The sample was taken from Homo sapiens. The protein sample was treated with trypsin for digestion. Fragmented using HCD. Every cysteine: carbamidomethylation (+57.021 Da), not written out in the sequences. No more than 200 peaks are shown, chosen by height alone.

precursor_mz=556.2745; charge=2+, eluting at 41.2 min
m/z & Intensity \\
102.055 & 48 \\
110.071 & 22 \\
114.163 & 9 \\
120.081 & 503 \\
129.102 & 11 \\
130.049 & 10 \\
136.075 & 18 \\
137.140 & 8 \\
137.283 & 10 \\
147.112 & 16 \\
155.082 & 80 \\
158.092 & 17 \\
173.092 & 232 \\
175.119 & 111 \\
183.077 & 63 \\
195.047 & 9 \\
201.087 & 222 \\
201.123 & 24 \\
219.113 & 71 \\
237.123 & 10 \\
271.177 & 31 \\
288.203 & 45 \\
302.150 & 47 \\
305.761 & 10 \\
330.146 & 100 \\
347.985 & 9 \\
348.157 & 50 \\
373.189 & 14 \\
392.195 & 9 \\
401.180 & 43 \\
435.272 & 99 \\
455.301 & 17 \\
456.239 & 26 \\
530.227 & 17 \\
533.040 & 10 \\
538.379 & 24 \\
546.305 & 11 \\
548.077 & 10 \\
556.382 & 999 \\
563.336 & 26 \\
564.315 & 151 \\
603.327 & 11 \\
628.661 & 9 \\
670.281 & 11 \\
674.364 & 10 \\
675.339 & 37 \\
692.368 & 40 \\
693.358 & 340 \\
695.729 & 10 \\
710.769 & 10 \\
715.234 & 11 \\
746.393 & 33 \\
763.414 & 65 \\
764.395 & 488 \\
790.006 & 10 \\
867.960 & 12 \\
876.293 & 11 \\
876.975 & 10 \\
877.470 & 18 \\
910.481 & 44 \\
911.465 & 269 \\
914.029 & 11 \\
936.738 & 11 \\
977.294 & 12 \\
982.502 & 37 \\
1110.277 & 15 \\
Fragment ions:
- y1 +R, 175.119
- y2 +L, 288.203
- y3 +F, 435.272
- y4 +Q[+0.9840], 564.315
- y5 +E, 693.358
- y6 +A, 764.395
- y7 +F, 911.465
- y7++, 456.239
- y8 +A, 982.502
- b2 +EA, 201.087
- b3 +F, 348.157
- y1-NH3, 158.092
- y2-NH3, 271.177
- y4-H2O, 546.305
- b2-H2O, 183.077
- b3-H2O, 330.146
- b4-H2O, 401.180
- b5-H2O, 530.227
- a1, 102.055
- a2, 173.092
- int(AF), 219.113
- immonium F, 120.081
Hits:
- EAFAEQ[+0.9840]FLR | almost certain
Chemical formula: C51H74N12O16
Monoisotopic mass: 1110.5346 Da
Mass error: -0.1 ppm
Matched intensity: 62%
Stretches of unproven order: none